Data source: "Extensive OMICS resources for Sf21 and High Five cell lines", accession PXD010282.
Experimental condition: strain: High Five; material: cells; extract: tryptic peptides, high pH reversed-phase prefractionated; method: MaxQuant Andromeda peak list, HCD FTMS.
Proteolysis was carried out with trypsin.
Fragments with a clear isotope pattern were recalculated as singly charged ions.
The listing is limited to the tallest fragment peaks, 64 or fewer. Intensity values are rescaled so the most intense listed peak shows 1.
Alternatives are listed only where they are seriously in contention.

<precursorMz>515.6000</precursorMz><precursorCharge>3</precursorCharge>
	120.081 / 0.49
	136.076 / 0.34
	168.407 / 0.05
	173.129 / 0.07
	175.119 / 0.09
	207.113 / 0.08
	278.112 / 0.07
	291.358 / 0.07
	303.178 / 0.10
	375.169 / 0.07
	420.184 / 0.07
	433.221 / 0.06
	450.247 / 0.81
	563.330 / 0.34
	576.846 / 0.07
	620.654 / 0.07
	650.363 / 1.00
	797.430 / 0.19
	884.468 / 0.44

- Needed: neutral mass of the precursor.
  Evaluating 3 × (m/z − 1.00728) gives 1543.778 Da.

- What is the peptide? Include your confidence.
    AAYNLQSFSIFQR (prob. 99%)

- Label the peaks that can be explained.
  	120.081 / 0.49 [imm F]
	136.076 / 0.34 [imm Y]
	168.407 / 0.05 [?]
	173.129 / 0.07 [?]
	175.119 / 0.09 [y(1)]
	207.113 / 0.08 [?]
	278.112 / 0.07 [YN internal]
	291.358 / 0.07 [?]
	303.178 / 0.10 [y(2)]
	375.169 / 0.07 [?]
	420.184 / 0.07 [b(4)]
	433.221 / 0.06 [y(3)-NH3]
	450.247 / 0.81 [y(3)]
	563.330 / 0.34 [y(4)]
	576.846 / 0.07 [?]
	620.654 / 0.07 [?]
	650.363 / 1.00 [y(5)]
	797.430 / 0.19 [y(6)]
	884.468 / 0.44 [y(7)]

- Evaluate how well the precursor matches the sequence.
  Computed m/z 515.6001, giving -0.1 ppm error.